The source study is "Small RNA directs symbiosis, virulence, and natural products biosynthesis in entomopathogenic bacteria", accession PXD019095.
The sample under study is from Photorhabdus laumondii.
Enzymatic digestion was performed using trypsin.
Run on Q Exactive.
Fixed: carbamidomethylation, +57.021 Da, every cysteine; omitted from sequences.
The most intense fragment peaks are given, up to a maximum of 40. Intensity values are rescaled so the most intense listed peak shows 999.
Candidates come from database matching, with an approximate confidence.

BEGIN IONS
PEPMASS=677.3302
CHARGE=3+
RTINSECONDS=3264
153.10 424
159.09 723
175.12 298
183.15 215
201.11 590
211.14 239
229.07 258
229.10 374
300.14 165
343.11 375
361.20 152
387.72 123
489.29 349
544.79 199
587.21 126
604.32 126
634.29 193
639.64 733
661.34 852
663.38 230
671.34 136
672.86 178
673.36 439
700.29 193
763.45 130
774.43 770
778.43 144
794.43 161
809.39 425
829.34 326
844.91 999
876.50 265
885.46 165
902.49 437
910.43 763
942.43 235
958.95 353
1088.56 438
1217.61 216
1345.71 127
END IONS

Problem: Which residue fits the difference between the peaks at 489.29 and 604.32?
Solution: The residue matching the gap of 115.03 is aspartate (D), residue mass 115.03.

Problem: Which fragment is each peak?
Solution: 175.12 -> y1 +R; 361.20 -> y2 +W; 489.29 -> y3 +K; 604.32 -> y4 +D; 661.34 -> y5 +G; 774.43 -> y6 +L; 387.72 -> y6++; 902.49 -> y7 +Q; 1088.56 -> y8 +W; 544.79 -> y8++; 1217.61 -> y9 +E; 809.39 -> y13++; 844.91 -> y14++ +A; 910.43 -> y15++ +M; 958.95 -> y16++ +P; 639.64 -> y16+++; 211.14 -> b2 +IP; 700.29 -> b7; 942.43 -> b9 +LE; 885.46 -> y7-NH3; 183.15 -> a2; 201.11 -> internal-PM-CO; 229.10 -> internal-PM; 300.14 -> internal-PMA; 587.21 -> internal-PMAGDD; 159.09 -> immonium W

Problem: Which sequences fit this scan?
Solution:
#1 IPMAGDDLEWQLGDKWR: very high